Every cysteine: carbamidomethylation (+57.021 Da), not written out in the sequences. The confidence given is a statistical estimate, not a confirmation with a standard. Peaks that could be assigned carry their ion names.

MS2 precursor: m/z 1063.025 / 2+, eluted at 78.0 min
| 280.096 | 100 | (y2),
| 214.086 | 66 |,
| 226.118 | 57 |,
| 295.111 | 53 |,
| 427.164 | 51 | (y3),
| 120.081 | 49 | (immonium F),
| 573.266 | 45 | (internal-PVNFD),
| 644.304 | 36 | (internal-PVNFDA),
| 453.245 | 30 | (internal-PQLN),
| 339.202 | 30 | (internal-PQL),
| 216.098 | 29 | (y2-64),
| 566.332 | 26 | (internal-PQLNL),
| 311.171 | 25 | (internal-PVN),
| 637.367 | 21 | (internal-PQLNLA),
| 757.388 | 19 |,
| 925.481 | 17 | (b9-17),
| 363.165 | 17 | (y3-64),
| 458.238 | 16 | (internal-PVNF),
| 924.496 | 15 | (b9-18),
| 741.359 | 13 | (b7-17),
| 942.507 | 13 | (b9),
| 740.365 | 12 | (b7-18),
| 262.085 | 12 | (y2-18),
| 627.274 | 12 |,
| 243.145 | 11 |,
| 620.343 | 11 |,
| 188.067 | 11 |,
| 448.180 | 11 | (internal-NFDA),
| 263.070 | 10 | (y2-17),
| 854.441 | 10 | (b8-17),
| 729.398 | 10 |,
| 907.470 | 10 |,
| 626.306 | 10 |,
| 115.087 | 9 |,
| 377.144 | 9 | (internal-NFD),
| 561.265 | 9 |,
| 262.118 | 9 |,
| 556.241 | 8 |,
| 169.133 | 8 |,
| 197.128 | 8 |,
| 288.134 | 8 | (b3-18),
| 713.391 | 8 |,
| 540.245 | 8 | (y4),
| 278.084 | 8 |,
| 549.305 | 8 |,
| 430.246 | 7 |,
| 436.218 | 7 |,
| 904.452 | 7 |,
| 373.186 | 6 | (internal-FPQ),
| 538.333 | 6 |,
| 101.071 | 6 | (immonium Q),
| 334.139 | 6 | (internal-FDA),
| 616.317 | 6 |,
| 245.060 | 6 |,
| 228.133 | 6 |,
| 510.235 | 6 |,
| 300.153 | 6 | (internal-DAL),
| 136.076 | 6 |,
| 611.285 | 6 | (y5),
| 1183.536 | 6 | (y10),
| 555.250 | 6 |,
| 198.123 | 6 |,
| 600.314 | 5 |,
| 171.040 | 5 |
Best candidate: GTFPQLNLAPVNFDALFM[Oxidation]N 90%
Modifications: oxidation on M18
Theoretical neutral mass: 2124.0350 Da
Cleavage: one end was not made by the enzyme

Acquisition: Enzyme: trypsin. Run on Q Exactive HF, fragmented with HCD.